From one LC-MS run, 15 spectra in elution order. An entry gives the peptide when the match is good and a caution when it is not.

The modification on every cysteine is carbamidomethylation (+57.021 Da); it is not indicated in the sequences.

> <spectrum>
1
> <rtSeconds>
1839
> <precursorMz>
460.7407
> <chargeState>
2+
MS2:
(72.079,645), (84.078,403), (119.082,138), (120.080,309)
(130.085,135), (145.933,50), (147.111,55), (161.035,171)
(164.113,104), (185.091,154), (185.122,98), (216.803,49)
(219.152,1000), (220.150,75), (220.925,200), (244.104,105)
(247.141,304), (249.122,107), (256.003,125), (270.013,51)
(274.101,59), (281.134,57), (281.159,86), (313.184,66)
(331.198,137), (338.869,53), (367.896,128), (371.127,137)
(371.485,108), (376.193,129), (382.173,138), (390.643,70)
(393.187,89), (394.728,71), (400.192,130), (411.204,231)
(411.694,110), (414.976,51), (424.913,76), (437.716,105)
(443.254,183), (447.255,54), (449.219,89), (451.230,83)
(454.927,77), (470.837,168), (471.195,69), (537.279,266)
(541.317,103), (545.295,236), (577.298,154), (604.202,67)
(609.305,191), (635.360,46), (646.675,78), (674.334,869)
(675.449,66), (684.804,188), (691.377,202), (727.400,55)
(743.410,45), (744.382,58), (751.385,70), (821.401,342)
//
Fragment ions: 147.111 is y_1, 331.198 is y_3, 545.295 is y_5, 674.334 is y_6, 821.401 is y_7, 411.204 is y_7(2+), 247.141 is b_2, 376.193 is b_3, 130.085 is y_1-NH3, 313.184 is y_3-H2O, 219.152 is a_2, 185.091 is int. PS, 72.079 is immonium V, 120.080 is immonium F
Proposed peptide: VFEVDPSK (prob. 95%)
Bond coverage: 5 of 7

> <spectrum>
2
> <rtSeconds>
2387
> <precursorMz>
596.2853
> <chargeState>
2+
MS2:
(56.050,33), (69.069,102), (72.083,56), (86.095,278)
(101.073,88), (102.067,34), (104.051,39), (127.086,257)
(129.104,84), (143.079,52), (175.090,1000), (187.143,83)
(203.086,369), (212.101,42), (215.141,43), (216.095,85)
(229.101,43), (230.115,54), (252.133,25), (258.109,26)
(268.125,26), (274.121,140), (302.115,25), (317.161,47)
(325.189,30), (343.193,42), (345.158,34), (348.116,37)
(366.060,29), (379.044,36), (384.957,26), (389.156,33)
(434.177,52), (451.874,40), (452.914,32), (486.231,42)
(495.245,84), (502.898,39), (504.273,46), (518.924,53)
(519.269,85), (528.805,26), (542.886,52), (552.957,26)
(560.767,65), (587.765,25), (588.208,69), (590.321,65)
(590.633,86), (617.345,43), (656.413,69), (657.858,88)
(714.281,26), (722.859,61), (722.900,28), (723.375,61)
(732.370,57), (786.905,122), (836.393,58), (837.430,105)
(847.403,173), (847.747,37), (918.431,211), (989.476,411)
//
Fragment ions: 504.273 is y_4, 617.345 is y_5, 732.370 is y_6, 847.403 is y_7, 918.431 is y_8, 989.476 is y_9, 495.245 is y_9(2+), 560.767 is y_10(2+), 203.086 is b_2, 274.121 is b_3, 345.158 is b_4, 486.231 is y_9-H2O(2+), 175.090 is a_2, 317.161 is a_4, 587.765 is p-NH3(2+), 258.109 is int. AAD, 86.095 is immonium L/I, 104.051 is immonium M
Proposed peptide: AMAADDIDEIK (prob. 99%)
Bond coverage: 7 of 10

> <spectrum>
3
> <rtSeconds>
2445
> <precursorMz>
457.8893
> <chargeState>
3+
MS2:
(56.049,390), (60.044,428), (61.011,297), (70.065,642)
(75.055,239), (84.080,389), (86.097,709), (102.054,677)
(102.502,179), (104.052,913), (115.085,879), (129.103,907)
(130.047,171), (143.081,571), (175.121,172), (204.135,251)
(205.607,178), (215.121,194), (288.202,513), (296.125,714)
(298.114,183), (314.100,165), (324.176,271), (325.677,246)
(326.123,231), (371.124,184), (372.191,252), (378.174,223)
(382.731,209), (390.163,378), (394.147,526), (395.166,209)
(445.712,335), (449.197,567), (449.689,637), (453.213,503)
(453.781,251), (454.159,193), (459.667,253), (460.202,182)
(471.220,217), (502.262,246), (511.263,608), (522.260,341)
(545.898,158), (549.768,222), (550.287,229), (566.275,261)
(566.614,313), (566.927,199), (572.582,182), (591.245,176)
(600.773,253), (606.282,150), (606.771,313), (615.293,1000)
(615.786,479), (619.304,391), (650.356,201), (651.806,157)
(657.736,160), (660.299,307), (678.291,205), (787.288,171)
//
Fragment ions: 175.121 is y_1, 288.202 is y_2, 550.287 is y_4, 324.176 is y_5(2+), 549.768 is y_9(2+), 615.293 is y_10(2+), 143.081 is b_2, 606.282 is y_10-H2O(2+), 606.771 is y_10-NH3(2+), 115.085 is a_2, 395.166 is int. HQE, 70.065 is immonium P, 86.097 is immonium L/I, 102.054 is immonium E, 104.052 is immonium M
Proposed peptide: AAMGHQEPFDLR (prob. 95%)
Bond coverage: 6 of 11

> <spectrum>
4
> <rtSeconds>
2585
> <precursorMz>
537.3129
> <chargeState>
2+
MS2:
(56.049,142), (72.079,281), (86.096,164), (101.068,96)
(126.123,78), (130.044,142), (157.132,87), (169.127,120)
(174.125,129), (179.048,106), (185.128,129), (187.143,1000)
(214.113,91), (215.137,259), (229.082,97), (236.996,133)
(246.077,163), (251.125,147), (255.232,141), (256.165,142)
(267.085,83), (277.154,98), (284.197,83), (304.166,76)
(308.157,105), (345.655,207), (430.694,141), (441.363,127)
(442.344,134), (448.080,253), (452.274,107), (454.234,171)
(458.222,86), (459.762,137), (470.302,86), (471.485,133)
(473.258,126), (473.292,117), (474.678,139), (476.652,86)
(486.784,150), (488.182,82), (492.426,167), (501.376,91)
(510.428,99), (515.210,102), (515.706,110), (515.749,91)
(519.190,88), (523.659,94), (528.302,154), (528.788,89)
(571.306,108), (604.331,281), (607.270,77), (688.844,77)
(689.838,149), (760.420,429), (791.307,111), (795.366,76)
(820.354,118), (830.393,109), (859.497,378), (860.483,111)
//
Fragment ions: 604.331 is y_5, 760.420 is y_7, 859.497 is y_8, 486.784 is y_9(2+), 215.137 is b_2, 470.302 is b_5, 187.143 is a_2, 528.302 is p-H2O(2+), 256.165 is int. VGV, 458.222 is int. ISQE, 72.079 is immonium V, 86.096 is immonium L/I
Proposed peptide: TLVGVISQEK (prob. 90%)
Bond coverage: 4 of 9

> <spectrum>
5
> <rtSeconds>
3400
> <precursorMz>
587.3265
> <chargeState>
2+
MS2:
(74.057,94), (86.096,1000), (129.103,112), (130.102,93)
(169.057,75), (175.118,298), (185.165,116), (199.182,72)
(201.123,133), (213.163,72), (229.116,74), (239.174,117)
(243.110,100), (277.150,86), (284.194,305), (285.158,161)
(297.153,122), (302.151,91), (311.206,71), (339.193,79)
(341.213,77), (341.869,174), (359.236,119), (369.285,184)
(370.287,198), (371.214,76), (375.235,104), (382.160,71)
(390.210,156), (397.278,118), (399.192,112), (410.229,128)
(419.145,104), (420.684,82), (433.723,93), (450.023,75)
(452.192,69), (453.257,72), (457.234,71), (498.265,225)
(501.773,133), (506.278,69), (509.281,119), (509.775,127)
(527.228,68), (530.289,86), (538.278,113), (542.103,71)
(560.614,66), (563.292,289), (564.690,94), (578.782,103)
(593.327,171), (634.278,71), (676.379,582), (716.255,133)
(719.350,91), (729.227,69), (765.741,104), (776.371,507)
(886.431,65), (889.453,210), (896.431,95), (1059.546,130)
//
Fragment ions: 175.118 is y_1, 375.235 is y_3, 506.278 is y_4, 563.292 is y_5, 676.379 is y_6, 509.281 is y_9(2+), 285.158 is b_3, 399.192 is b_4, 498.265 is b_5, 886.431 is b_9, 129.103 is a_2, 302.151 is int. IGM, 86.096 is immonium L/I
Proposed peptide: GVQNVIGMSLR (prob. 99%)
Bond coverage: 9 of 10

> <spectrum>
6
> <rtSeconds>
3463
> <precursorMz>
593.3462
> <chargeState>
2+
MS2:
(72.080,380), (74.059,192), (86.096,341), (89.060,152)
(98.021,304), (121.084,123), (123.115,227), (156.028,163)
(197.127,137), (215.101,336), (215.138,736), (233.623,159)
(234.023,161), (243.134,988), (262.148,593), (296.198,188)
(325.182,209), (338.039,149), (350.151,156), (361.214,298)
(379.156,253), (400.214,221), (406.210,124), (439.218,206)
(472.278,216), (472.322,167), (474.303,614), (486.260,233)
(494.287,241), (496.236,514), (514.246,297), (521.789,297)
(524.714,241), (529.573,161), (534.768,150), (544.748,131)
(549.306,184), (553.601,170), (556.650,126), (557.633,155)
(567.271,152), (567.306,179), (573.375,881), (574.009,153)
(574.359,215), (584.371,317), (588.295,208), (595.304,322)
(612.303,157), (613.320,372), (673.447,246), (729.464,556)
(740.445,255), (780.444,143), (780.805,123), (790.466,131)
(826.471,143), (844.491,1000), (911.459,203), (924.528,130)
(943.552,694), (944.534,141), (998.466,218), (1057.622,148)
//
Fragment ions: 262.148 is y_2, 361.214 is y_3, 474.303 is y_4, 573.375 is y_5, 729.464 is y_7, 844.491 is y_8, 943.552 is y_9, 472.278 is y_9(2+), 243.134 is b_2, 514.246 is b_5, 613.320 is b_6, 924.528 is b_9, 826.471 is y_8-H2O, 439.218 is b_4-H2O, 496.236 is b_5-H2O, 595.304 is b_6-H2O, 215.138 is a_2, 215.101 is int. VD, 72.080 is immonium V, 86.096 is immonium L/I
Proposed peptide: ELVDGVVLVSR (prob. 99%)
Bond coverage: 8 of 10

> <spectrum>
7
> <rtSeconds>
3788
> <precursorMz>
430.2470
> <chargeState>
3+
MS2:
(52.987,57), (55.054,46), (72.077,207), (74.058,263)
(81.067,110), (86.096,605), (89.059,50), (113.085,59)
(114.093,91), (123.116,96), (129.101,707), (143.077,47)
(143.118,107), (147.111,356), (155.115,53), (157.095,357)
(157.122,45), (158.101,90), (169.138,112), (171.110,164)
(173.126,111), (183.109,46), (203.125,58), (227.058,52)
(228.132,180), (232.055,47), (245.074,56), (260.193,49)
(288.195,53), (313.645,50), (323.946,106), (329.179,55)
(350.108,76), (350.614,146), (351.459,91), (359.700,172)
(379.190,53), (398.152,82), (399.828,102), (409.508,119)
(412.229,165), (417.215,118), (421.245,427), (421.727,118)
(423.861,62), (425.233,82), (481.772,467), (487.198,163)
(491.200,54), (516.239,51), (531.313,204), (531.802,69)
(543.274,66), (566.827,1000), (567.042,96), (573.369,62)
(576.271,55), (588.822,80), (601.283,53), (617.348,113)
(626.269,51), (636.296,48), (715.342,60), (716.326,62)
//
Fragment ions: 425.233 is y_6(2+), 481.772 is y_7(2+), 531.313 is y_8(2+), 566.827 is y_9(2+), 157.095 is b_2, 228.132 is b_3, 129.101 is a_2, 86.096 is immonium L/I
Proposed peptide: GVAVIFEEIRR (prob. 70%)

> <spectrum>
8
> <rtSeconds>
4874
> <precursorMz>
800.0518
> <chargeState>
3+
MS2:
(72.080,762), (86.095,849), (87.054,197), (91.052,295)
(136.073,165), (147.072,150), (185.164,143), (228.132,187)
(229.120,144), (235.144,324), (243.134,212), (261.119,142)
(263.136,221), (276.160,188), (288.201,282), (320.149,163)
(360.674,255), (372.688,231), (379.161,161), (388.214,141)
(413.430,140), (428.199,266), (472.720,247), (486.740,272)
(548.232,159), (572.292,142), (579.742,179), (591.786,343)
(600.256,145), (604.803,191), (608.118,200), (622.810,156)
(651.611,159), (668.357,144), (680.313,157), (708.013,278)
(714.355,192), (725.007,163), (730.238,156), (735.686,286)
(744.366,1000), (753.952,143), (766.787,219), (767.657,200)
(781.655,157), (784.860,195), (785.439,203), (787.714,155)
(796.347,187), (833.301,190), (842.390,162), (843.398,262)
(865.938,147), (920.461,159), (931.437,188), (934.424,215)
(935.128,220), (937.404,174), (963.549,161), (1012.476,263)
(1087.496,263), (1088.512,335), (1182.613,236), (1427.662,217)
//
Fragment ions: 388.214 is y_4, 744.366 is y_7, 372.688 is y_7(2+), 486.740 is y_9(2+), 1087.496 is y_10, 843.398 is y_15(2+), 263.136 is b_2, 600.256 is b_5, 842.390 is b_7, 1182.613 is b_10, 428.199 is y_8-H2O(2+), 235.144 is a_2, 72.080 is immonium V, 86.095 is immonium L/I, 87.054 is immonium N, 136.073 is immonium Y
Proposed peptide: VYSSYLELNLEDVEPCVSGPK (prob. 90%)
Bond coverage: 9 of 20

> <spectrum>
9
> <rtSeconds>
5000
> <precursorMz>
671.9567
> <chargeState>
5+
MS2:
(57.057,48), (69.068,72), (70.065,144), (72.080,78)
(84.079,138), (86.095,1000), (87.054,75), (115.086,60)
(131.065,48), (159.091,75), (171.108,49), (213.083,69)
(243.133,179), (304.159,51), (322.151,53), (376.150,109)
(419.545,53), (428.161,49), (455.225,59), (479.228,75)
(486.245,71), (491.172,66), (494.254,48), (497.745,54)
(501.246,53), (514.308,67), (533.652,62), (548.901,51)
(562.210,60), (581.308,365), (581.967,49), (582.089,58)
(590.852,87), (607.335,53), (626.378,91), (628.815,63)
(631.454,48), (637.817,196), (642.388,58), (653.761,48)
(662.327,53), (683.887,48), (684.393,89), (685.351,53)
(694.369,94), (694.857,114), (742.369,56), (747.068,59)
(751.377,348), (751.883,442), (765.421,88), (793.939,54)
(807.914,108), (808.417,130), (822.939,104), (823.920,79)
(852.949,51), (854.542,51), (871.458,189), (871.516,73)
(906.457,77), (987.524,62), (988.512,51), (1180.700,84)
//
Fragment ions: 304.159 is y_2, 514.308 is y_4, 642.388 is y_5, 854.542 is y_7, 1180.700 is y_10, 590.852 is y_10(2+), 626.378 is y_11(2+), 683.887 is y_12(2+), 765.421 is y_13(2+), 822.939 is y_14(2+), 871.458 is y_15(2+), 581.308 is y_15(3+), 637.817 is b_12(2+), 694.369 is b_13(2+), 751.377 is b_14(2+), 807.914 is b_15(2+), 479.228 is b_10-H2O(2+), 628.815 is b_12-H2O(2+), 685.351 is b_13-H2O(2+), 742.369 is b_14-H2O(2+), 243.133 is int. LE, 376.150 is int. PDY, 494.254 is int. HGLW, 562.210 is int. PDYDA, 70.065 is immonium P, 72.080 is immonium V, 86.095 is immonium L/I, 87.054 is immonium N, 159.091 is immonium W, 751.883 is b_14(2+) M+1, 808.417 is b_15(2+) M+1
Proposed peptide: EGVHTAVSHGLWLNIPDYDAPTQLVKPLER (prob. 90%)
Bond coverage: 13 of 29

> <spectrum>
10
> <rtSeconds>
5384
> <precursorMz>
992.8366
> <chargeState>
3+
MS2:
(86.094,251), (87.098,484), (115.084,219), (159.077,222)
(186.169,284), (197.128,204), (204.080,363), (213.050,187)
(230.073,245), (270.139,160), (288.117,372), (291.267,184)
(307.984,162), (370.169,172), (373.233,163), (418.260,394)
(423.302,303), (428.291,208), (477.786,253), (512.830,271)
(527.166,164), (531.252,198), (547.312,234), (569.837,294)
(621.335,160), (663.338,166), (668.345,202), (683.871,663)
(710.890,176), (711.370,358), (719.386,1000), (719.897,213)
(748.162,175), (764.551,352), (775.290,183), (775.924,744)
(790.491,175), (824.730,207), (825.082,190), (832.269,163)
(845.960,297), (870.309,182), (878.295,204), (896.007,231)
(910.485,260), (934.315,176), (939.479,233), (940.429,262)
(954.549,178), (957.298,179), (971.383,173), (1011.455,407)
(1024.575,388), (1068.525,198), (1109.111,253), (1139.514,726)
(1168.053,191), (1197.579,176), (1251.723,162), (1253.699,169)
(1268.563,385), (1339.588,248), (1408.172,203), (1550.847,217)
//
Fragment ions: 418.260 is y_4, 547.312 is y_5, 940.429 is y_8, 1011.455 is y_9, 1139.514 is y_11, 1268.563 is y_12, 1339.588 is y_13, 197.128 is b_2, 423.302 is b_4, 790.491 is b_8, 1024.575 is b_10, 1251.723 is b_12, 1550.847 is b_15, 288.117 is int. SAE, 531.252 is int. PGNVY, 86.094 is immonium L/I
Proposed peptide: VPILPGNVYAINDALSAEGAADDYETGLK (prob. 90%)
Bond coverage: 13 of 28

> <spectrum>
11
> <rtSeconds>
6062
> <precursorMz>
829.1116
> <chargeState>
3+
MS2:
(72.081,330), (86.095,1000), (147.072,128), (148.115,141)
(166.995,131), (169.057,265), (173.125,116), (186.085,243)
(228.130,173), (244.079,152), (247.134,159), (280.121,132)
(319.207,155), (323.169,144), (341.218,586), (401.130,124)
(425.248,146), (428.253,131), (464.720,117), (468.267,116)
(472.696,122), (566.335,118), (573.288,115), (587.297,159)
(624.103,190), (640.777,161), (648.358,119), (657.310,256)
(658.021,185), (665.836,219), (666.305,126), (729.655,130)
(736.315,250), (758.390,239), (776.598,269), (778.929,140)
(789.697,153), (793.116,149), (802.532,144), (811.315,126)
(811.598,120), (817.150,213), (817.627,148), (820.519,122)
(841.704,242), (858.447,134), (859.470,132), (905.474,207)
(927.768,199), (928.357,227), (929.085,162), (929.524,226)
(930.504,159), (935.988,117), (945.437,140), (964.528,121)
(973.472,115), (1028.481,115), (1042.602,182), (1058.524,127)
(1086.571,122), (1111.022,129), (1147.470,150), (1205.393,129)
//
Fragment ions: 341.218 is y_3, 428.253 is y_4, 929.524 is y_9, 1042.602 is y_10, 945.437 is b_9, 1058.524 is b_10, 566.335 is b_6-H2O, 72.081 is immonium V, 86.095 is immonium L/I
Proposed peptide: VASVNLCSNISGQILASLVMSPPK (prob. 90%)
Bond coverage: 6 of 23

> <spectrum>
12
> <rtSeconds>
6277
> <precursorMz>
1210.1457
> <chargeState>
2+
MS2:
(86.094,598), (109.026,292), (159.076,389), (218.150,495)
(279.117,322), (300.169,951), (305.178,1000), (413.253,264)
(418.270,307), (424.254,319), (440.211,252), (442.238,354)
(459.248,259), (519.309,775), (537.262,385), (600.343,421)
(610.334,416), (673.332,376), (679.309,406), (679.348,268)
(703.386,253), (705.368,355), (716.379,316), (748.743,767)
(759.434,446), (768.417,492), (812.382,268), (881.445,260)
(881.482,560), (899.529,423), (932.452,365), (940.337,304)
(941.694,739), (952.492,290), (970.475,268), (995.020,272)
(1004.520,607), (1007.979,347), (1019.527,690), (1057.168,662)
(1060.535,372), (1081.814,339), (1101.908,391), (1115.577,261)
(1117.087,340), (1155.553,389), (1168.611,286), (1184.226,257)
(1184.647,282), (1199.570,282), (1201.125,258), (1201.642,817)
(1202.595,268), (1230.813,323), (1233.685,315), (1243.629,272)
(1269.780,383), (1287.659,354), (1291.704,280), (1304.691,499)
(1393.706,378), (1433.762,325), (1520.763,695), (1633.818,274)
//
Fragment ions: 218.150 is y_2, 305.178 is y_3, 418.270 is y_4, 519.309 is y_5, 705.368 is y_7, 1019.527 is y_10, 1233.685 is y_12, 1304.691 is y_13, 1433.762 is y_14, 1520.763 is y_15, 1060.535 is y_22(2+), 1117.087 is y_23(2+), 300.169 is b_2, 413.253 is b_3, 1115.577 is b_11, 1287.659 is b_13, 995.020 is y_21-H2O(2+), 610.334 is b_6-H2O, 768.417 is b_8-H2O, 881.482 is b_9-H2O, 1168.611 is b_12-H2O, 1201.125 is p-H2O(2+), 1201.642 is p-NH3(2+), 159.076 is int. GT, 86.094 is immonium L/I
Proposed peptide: WLLGGTSALSEATISNLADTLSAK (prob. 99%)
Bond coverage: 14 of 23

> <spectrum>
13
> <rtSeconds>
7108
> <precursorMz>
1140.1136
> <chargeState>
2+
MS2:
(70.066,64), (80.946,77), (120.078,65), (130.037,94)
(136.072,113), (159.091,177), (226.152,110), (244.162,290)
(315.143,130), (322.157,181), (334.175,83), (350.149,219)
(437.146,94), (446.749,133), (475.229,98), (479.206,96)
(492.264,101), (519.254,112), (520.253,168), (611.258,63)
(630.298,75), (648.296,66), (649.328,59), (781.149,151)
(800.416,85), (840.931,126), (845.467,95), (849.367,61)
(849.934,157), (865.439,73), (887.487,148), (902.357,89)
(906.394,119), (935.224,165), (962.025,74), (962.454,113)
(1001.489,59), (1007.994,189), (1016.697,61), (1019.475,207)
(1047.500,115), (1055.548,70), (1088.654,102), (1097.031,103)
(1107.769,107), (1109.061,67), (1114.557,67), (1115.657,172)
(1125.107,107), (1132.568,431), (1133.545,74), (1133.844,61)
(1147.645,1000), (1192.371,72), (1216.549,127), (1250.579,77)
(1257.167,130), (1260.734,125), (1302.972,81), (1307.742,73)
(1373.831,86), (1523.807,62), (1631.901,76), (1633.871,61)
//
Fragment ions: 244.162 is y_2, 1147.645 is y_10, 1260.734 is y_11, 1373.831 is y_12, 1631.901 is y_14, 334.175 is b_3, 520.253 is b_4, 906.394 is b_7, 1019.475 is b_8, 1132.568 is b_9, 226.152 is y_2-H2O, 630.298 is b_5-H2O, 1114.557 is b_9-H2O, 70.066 is immonium P, 120.078 is immonium F, 159.091 is immonium W
Proposed peptide: GIYWQEELIPFFQAVTLPK (prob. 90%)
Bond coverage: 7 of 18

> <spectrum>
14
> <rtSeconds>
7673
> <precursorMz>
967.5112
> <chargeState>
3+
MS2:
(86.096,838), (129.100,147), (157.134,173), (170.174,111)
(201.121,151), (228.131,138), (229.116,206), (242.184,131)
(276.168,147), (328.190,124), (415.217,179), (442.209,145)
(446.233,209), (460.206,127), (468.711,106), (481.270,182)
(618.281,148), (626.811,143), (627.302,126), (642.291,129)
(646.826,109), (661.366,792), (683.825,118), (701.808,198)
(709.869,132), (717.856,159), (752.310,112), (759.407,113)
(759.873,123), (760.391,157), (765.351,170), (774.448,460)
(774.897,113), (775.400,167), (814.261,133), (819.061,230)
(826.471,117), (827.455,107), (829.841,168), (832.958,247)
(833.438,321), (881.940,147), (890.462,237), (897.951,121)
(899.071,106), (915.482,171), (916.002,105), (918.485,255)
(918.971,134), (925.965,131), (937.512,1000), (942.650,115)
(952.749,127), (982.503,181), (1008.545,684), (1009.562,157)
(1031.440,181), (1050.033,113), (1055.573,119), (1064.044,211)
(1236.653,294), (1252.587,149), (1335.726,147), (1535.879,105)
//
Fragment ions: 661.366 is y_5, 774.448 is y_6, 937.512 is y_7, 1008.545 is y_8, 1236.653 is y_10, 1335.726 is y_11, 276.168 is b_2, 1252.587 is b_11, 626.811 is b_11(2+), 890.462 is b_16(2+), 982.503 is b_18(2+), 1064.044 is b_19(2+), 759.407 is y_13-H2O(2+), 642.291 is b_6-H2O, 468.711 is b_8-H2O(2+), 618.281 is b_11-NH3(2+), 717.856 is b_13-H2O(2+), 774.897 is b_14-NH3(2+), 881.940 is b_16-NH3(2+), 201.121 is int. LS, 229.116 is int. DI, 415.217 is int. SLVD, 86.096 is immonium L/I, 775.400 is b_14-NH3(2+) M+1
Proposed peptide: KFDDGPFFLGQLSLVDIAYIPFIER (prob. 90%)
Bond coverage: 9 of 24

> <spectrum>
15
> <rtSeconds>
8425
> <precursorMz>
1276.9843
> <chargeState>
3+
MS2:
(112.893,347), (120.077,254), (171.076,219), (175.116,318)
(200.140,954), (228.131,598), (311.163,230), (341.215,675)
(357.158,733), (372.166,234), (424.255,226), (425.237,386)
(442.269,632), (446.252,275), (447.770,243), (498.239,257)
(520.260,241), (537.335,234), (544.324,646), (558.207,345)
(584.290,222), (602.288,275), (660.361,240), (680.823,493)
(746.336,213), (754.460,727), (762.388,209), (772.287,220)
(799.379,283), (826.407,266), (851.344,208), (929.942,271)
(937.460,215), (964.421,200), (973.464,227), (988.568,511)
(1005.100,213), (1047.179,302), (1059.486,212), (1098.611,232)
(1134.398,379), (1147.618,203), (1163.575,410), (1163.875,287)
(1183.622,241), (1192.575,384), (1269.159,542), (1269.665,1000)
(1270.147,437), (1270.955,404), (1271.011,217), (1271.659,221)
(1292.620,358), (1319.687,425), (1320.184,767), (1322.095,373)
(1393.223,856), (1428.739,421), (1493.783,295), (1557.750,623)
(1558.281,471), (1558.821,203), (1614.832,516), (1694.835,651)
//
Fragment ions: 175.116 is y_1, 754.460 is y_8, 988.568 is y_10, 544.324 is y_11(2+), 1269.159 is y_23(2+), 1319.687 is y_24(2+), 1393.223 is y_25(2+), 1428.739 is y_26(2+), 1557.750 is y_28(2+), 1163.575 is y_31(3+), 228.131 is b_2, 341.215 is b_3, 442.269 is b_4, 602.288 is b_5, 973.464 is b_8, 1292.620 is b_11, 424.255 is b_4-H2O, 425.237 is b_4-NH3, 584.290 is b_5-H2O, 826.407 is b_7-H2O, 200.140 is a_2, 1270.955 is p-H2O(3+), 1269.665 is y_23(2+) M+1, 1320.184 is y_24(2+) M+1
Proposed peptide: NILTCLEEAFTPFGISDWNSLFWVPHPGGAAILR (prob. 90%)
Bond coverage: 13 of 33

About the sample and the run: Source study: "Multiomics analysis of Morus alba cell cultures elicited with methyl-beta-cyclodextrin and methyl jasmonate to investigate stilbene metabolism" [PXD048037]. The sample derives from Morus alba. Recorded for this sample: material: suspension culture cells; extract: total protein, phenol extraction, tryptic digest; time: 48 h. Peptides were generated by digestion with trypsin. Run on 6550 iFunnel Q-TOF LC/MS, fragmented with CID.